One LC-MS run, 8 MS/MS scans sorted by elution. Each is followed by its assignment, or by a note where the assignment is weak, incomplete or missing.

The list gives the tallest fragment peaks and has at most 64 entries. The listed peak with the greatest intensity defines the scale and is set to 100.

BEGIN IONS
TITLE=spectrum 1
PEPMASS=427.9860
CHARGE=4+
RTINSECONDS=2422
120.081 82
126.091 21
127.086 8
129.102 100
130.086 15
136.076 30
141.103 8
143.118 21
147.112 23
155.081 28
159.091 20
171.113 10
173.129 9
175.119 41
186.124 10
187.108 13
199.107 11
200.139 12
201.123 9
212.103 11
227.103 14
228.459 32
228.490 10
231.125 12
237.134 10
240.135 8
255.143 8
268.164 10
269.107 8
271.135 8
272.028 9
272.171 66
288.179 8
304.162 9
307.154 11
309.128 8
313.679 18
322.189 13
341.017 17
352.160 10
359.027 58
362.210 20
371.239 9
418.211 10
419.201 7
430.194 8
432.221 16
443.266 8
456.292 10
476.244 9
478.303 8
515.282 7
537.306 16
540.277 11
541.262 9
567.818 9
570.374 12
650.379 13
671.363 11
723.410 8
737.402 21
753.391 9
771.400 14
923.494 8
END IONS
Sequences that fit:
1. KGEKDIPGLTDTT[-18.0106]VPR - 15%
2. KGEKDIPGLTDT[-18.0106]TVPR - 10%
3. KGEKDIPGLT[-18.0106]DTTVPR - 5%
4. KGEKDIPGLTD[-18.0106]TTVPR - 5%
5. other - 65%
The site of the modification is ambiguous.
Fragment annotation, taking the likeliest candidate:
175.119	y(1)
186.124	b(2)
255.143	y(2)-NH3
268.164	IPG internal
271.135	b(5)-NH3^2+
272.171	y(2)
371.239	y(3)
430.194	GEKD internal
443.266	b(4)
540.277	b(5)-H2O
541.262	b(5)-NH3
753.391	y(7)-H2O
771.400	y(7)
923.494	y(9)-H2O

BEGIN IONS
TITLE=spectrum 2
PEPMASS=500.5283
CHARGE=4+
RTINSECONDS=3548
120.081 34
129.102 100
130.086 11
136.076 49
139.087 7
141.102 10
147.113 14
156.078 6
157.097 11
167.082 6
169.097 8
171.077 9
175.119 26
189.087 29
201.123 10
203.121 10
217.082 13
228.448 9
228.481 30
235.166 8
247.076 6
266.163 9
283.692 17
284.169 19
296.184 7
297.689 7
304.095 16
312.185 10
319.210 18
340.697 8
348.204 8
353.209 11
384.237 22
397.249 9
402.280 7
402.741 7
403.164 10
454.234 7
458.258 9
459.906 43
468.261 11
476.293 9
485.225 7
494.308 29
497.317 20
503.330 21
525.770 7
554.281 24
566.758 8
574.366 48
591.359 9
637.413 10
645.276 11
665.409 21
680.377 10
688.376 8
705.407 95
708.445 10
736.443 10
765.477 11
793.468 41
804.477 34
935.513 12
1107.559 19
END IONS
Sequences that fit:
1. LNRLPAAGVGDMVMAT[+27.9949]VKK - 85%
2. other - 15%
Chemical formula: C86H151N25O25S2 | Calculated monoisotopic mass: 1998.0754 Da | Cleavages seen: 13 of 18
Fragment annotation:
129.102	y(1)-H2O
130.086	y(1)-NH3
147.113	y(1)
297.689	b(5)^2+
304.095	GDM internal
384.237	b(3)
402.741	y(7)^2+
403.164	VGDM internal
468.261	y(8)^2+
497.317	b(4)
525.770	y(9)^2+
554.281	y(10)^2+
574.366	y(5)
637.413	a(6)
665.409	b(6)
688.376	y(6)-NH3
705.407	y(6)
736.443	b(7)
765.477	a(8)
793.468	b(8)
804.477	y(7)
935.513	y(8)
1107.559	y(10)

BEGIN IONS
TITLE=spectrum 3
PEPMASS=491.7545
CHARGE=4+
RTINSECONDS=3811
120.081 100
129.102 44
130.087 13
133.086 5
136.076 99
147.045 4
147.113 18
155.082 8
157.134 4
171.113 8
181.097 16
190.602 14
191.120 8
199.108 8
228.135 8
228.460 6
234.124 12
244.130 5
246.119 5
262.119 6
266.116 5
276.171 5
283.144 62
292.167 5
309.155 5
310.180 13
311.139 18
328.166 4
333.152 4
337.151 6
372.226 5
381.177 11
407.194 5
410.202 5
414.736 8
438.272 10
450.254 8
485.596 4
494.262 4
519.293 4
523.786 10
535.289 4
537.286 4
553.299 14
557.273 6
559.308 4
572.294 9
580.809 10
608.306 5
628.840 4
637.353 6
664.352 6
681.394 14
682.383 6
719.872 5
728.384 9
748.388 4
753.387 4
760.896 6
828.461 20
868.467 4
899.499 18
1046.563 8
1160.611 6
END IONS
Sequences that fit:
1. YFPTQALN[-17.0265]FAFKDKYK - 45%
2. YFPTQ[-17.0265]ALNFAFKDKYK - 25%
3. other - 30%
The site of the modification is ambiguous.
Fragment annotation, taking the likeliest candidate:
120.081	imm(F)
129.102	y(1)-H2O
130.087	y(1)-NH3
136.076	imm(Y)
147.113	y(1)
171.113	PT-CO internal
181.097	PT-H2O internal
199.108	PT internal
244.130	KD internal
276.171	FK internal
283.144	a(2)
292.167	y(2)-H2O
310.180	y(2)
311.139	b(2)
372.226	KDK internal
407.194	DKY internal
410.202	QALN[-17.0265] internal
414.736	y(6)^2+
438.272	y(3)
450.254	y(7)^2+
519.293	FKDK internal
523.786	y(8)^2+
535.289	y(4)-H2O
553.299	y(4)
572.294	y(9)^2+
608.306	PTQALN[-17.0265] internal
628.840	y(10)^2+
664.352	y(11)^2+
681.394	y(5)
719.872	y(12)-NH3^2+
728.384	y(12)^2+
828.461	y(6)
899.499	y(7)
1046.563	y(8)

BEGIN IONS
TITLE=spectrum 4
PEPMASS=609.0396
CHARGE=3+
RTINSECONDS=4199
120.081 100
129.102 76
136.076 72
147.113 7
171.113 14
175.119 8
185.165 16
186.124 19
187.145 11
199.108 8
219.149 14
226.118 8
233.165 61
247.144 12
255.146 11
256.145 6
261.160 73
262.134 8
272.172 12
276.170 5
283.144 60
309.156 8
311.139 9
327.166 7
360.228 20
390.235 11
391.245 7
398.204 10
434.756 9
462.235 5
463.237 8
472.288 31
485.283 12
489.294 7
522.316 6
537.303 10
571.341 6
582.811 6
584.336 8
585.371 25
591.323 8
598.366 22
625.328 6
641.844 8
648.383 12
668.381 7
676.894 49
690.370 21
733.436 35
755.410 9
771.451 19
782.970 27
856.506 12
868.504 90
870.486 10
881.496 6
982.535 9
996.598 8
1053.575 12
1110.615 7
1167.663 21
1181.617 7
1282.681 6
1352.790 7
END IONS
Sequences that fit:
1. IFVIGKGNKPWISLPR - 90%
Chemical formula: C88H141N23O19 | Calculated monoisotopic mass: 1824.0774 Da | Cleavages seen: 13 of 15
Fragment annotation:
120.081	imm(F)
171.113	IG internal
175.119	y(1)
186.124	GK internal
219.149	FV-CO internal
233.165	a(2)
247.144	FV internal
255.146	y(2)-NH3
261.160	b(2)
272.172	y(2)
360.228	b(3)
434.756	y(7)^2+
472.288	y(4)
489.294	y(13)^3+
522.316	y(14)^3+
571.341	y(15)^3+
584.336	y(10)^2+
585.371	y(5)
648.383	y(11)^2+
668.381	y(12)-NH3^2+
676.894	y(12)^2+
733.436	y(13)^2+
771.451	y(6)
782.970	y(14)^2+
856.506	y(15)^2+
868.504	y(7)
996.598	y(8)
1167.663	y(10)
1352.790	y(12)

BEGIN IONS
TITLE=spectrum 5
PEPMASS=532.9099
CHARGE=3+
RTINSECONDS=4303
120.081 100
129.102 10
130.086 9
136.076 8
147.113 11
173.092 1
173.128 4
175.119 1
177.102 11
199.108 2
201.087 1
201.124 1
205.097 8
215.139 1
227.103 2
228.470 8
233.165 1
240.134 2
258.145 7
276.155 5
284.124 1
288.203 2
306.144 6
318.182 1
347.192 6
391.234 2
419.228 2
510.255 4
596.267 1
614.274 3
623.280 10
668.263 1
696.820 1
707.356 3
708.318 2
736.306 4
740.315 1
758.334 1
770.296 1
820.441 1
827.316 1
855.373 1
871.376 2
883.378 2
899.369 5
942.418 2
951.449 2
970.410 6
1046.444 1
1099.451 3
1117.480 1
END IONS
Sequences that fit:
1. FGFPEGSVELYAEK + an aluminium ion in place of three protons (+23.958 Da) (site open) - 40%
2. other - 60%
Fragment annotation:
120.081	imm(F)
129.102	y(1)-H2O
130.086	y(1)-NH3
136.076	imm(Y)
147.113	y(1)
173.092	AE-CO internal
177.102	a(2)
201.087	AE internal
205.097	b(2)
258.145	y(2)-H2O
276.155	y(2)
347.192	y(3)
510.255	y(4)
614.274	y(11)-H2O^2+
623.280	y(11)^2+
696.820	y(12)^2+

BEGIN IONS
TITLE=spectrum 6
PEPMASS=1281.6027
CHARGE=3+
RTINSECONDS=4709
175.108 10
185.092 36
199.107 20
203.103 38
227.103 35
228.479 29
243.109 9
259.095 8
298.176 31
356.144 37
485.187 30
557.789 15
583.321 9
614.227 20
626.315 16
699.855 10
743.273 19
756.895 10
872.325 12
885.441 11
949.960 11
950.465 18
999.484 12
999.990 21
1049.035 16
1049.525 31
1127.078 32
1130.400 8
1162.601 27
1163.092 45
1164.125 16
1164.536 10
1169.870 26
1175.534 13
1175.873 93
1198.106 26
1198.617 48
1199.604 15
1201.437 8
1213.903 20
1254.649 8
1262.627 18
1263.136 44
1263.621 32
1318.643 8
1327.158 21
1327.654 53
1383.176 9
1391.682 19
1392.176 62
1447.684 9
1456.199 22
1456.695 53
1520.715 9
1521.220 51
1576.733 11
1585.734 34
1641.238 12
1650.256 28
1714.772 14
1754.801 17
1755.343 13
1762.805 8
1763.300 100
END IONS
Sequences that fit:
1. TTIPEEEEEEEEAAGVVVEEELFHQQGTPRASNR isolated at M+3 - 98%
Chemical formula: C161H251N45O64 | Calculated monoisotopic mass: 3838.7769 Da | Cleavages seen: 17 of 33
Fragment annotation:
175.108	a(2)
185.092	b(2)-H2O
203.103	b(2)
298.176	b(3)-H2O
356.144	PEE internal
485.187	PEEE internal
557.789	y(10)^2+
614.227	PEEEE internal
626.315	y(11)^2+
699.855	y(12)^2+
743.273	PEEEEE internal
885.441	y(15)^2+
949.960	y(16)^2+
950.465	y(16)^2+ isotope
999.484	y(17)^2+
999.990	y(17)^2+ isotope
1049.035	y(18)^2+
1127.078	y(20)^2+
1162.601	y(21)^2+
1163.092	y(21)^2+ isotope
1175.534	y(31)^3+
1175.873	y(31)^3+ isotope
1198.106	y(22)^2+
1198.617	y(22)^2+ isotope
1262.627	y(23)^2+
1263.136	y(23)^2+ isotope
1318.643	y(24)-NH3^2+
1327.158	y(24)^2+
1327.654	y(24)^2+ isotope
1383.176	y(25)-NH3^2+
1391.682	y(25)^2+
1392.176	y(25)^2+ isotope
1447.684	y(26)-NH3^2+
1456.199	y(26)^2+
1456.695	y(26)^2+ isotope
1520.715	y(27)^2+
1521.220	y(27)^2+ isotope
1576.733	y(28)-NH3^2+
1641.238	y(29)-NH3^2+
1762.805	y(31)^2+
1763.300	y(31)^2+ isotope

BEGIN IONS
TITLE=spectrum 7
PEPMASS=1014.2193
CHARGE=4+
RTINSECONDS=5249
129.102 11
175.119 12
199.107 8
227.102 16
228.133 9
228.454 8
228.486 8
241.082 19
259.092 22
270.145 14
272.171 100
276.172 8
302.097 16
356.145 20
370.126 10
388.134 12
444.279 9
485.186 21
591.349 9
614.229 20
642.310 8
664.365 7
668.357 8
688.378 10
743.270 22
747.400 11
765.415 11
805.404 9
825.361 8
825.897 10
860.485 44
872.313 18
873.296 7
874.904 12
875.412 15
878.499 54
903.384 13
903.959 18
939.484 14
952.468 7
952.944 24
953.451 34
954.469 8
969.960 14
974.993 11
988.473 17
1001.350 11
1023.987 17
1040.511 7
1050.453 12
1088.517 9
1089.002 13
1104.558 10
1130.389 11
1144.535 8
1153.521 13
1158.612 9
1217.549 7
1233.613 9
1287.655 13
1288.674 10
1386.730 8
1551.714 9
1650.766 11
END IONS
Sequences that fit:
1. STVFKTTIPEEEEEEEEAAGVVVEEELFHQQGT[+79.9663]PR - 95%
Chemical formula: C172H266N43O68P | Calculated monoisotopic mass: 4052.8416 Da | Cleavages seen: 15 of 34
Fragment annotation:
175.119	y(1)
199.107	PE-CO internal
227.102	PE internal
228.133	AGV internal
241.082	EE-H2O internal
259.092	EE internal
270.145	b(3)-H2O
272.171	y(2)
276.172	FK internal
356.145	PEE internal
370.126	EEE-H2O internal
388.134	EEE internal
444.279	KTTI internal
485.186	PEEE internal
614.229	PEEEE internal
664.365	b(6)
668.357	y(6)-H3PO4
743.270	PEEEEE internal
747.400	b(7)-H2O
765.415	b(7)
805.404	y(7)-H3PO4
825.361	y(13)^2+
860.485	b(8)-H2O
874.904	y(14)^2+
875.412	b(15)^2+
878.499	b(8)
903.384	y(7)
903.959	y(16)-H3PO4^2+
939.484	y(17)-H3PO4^2+
952.468	y(8)-H3PO4
952.944	y(16)^2+
953.451	y(16)^2+ isotope
974.993	y(18)-H3PO4^2+
988.473	y(17)^2+
1023.987	y(18)^2+
1050.453	y(8)
1088.517	y(19)^2+
1144.535	b(21)-H2O^2+
1153.521	b(21)^2+
1217.549	y(21)^2+

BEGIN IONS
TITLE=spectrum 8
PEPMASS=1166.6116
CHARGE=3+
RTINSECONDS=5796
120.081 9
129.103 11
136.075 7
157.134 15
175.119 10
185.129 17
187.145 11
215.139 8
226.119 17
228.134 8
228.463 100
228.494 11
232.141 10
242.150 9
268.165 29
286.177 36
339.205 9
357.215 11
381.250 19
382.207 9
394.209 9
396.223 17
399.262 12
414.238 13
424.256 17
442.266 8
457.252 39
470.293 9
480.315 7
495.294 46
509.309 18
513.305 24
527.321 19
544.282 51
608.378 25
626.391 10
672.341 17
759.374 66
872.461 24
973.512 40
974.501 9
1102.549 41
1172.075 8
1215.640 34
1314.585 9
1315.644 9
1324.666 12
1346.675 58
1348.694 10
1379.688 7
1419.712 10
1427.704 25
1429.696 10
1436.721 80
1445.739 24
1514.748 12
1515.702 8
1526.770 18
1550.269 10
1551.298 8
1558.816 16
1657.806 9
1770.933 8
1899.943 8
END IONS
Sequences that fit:
1. AITIAGVP[+15.9949]QS[-18.0106]VTECVKQICLVMLETLSQSPQGR - 90%
Chemical formula: C150H257N41O48S3 | Calculated monoisotopic mass: 3496.8092 Da | Cleavages seen: 19 of 32
Fragment annotation:
157.134	a(2)
175.119	y(1)
185.129	b(2)
187.145	IT-CO internal
215.139	IT internal
226.119	PQ internal
228.134	AGV internal
232.141	y(2)
242.150	QI internal
268.165	b(3)-H2O
286.177	b(3)
381.250	b(4)-H2O
399.262	b(4)
457.252	y(4)
470.293	b(5)
509.309	b(6)-H2O
527.321	b(6)
544.282	y(5)
608.378	b(7)-H2O
626.391	b(7)
672.341	y(6)
759.374	y(7)
872.461	y(8)
973.512	y(9)
1102.549	y(10)
1215.640	y(11)
1346.675	y(12)
1436.721	y(26)^2+
1445.739	y(13)
1514.748	y(28)^2+
1550.269	y(29)^2+
1558.816	y(14)

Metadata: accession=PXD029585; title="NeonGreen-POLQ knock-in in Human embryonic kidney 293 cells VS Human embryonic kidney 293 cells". Origin (species): Homo sapiens. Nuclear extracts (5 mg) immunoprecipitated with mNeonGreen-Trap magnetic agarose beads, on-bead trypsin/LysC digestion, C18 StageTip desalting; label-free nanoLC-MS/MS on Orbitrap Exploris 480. Experimental condition: strain: HEK-293T; material: nuclear extract; extract: mNeonGreen-Trap immunoprecipitation. Digest: trypsin. Fragment spectra were generated by HCD and measured on Orbitrap Exploris 480.